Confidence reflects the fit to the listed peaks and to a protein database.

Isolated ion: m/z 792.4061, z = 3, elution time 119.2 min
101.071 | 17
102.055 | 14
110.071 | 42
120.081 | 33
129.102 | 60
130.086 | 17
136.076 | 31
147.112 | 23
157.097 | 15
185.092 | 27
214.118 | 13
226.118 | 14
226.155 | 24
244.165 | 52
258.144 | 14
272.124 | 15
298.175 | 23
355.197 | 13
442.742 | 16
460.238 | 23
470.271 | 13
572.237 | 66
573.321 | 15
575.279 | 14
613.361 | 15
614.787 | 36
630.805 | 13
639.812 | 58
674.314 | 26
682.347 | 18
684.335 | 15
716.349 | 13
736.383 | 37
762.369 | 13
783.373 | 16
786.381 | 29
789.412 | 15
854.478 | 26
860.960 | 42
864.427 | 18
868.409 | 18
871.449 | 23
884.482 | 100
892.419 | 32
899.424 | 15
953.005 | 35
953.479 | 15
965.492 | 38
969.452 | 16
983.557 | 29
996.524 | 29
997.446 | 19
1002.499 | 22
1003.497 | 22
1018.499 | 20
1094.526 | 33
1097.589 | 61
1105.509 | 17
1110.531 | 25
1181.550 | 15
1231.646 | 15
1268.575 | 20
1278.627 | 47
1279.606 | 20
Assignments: 147.112 -> y1, 244.165 -> y2, 460.238 -> y4, 573.321 -> y5, 736.383 -> y6, 864.427 -> y7, 965.492 -> y8, 1094.526 -> y9, 1181.550 -> y10, 1278.627 -> y11, 639.812 -> y11^2+, 613.361 -> b5, 884.482 -> b8, 442.742 -> b8^2+, 983.557 -> b9, 1097.589 -> b10, 129.102 -> y1-18, 130.086 -> y1-17, 226.155 -> y2-18, 355.197 -> y3-18, 630.805 -> y11-18^2+, 298.175 -> b5-18^2+, 272.124 -> int VGD, 101.071 -> imm Q, 102.055 -> imm E, 136.076 -> imm Y
Call: ITRIEVGDVNPSETQYISEPK, 0.99
Monoisotopic mass: 2374.2016 Da
Bonds covered: 13 of 20
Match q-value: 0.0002
Order taken from the database: I1-E5, V6-D8, S18-E19

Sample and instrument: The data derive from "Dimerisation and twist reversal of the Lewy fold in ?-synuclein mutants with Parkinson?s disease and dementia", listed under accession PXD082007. Organism: Homo sapiens. Sample details: material: brain; extract: sarkosyl-insoluble fraction; method: label-free LC-MS/MS, Q Exactive Plus. The proteins had been digested by trypsin. The data were collected using HCD fragmentation.